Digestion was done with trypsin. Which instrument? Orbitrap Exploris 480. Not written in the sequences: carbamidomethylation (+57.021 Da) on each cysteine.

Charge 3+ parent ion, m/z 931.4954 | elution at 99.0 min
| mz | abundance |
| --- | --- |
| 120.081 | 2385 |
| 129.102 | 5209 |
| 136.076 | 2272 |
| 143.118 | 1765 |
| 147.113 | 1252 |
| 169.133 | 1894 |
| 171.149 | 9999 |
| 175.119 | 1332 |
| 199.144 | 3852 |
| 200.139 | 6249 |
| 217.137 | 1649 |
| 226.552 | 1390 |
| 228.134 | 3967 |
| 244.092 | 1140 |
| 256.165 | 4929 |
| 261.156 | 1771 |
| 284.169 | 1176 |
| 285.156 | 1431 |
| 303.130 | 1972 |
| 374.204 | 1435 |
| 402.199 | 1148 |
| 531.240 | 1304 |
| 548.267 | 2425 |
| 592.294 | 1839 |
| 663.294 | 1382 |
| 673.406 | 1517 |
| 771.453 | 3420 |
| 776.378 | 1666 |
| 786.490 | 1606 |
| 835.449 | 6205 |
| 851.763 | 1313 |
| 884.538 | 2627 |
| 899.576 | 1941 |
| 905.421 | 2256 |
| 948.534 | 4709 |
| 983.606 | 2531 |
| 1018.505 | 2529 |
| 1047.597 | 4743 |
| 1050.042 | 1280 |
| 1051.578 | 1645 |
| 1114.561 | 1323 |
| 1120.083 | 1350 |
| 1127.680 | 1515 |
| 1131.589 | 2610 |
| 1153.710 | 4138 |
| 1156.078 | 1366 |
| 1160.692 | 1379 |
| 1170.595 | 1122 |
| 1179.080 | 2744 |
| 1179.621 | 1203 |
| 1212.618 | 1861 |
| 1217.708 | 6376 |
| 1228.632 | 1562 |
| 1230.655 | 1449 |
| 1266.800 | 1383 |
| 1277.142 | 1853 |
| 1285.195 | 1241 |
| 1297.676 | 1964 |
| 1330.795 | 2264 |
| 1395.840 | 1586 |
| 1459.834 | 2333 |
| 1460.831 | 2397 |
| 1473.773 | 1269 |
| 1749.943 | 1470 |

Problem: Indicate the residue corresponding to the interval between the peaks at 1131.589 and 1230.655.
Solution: Observed difference: 99.066. Matching residue: valine (V). Residue mass: 99.068.

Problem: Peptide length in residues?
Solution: Number of residues: 25.

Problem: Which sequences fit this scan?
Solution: VVGLNAFDQVYLDKVLLELDGTENK
Reliability: very strong, 99%

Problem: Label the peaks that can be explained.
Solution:
| m/z | ion |
|---|---|
| 147.113 | y1 |
| 261.156 | y2 |
| 548.267 | y5 |
| 663.294 | y6 |
| 776.378 | y7 |
| 905.421 | y8 |
| 1018.505 | y9 |
| 1131.589 | y10 |
| 1230.655 | y11 |
| 1473.773 | y13 |
| 1120.083 | y19²⁺ |
| 1212.618 | y21²⁺ |
| 1297.676 | y23²⁺ |
| 199.144 | b2 |
| 256.165 | b3 |
| 129.102 | y1-H2O |
| 531.240 | y5-NH3 |
| 1114.561 | y10-NH3 |
| 171.149 | a2 |
| 285.156 | internal GLN |
| 120.081 | immonium F |
| 136.076 | immonium Y |

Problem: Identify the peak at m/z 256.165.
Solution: m/z 256.165 corresponds to b3, i.e. the first 3 residues (VVG), charge 1+.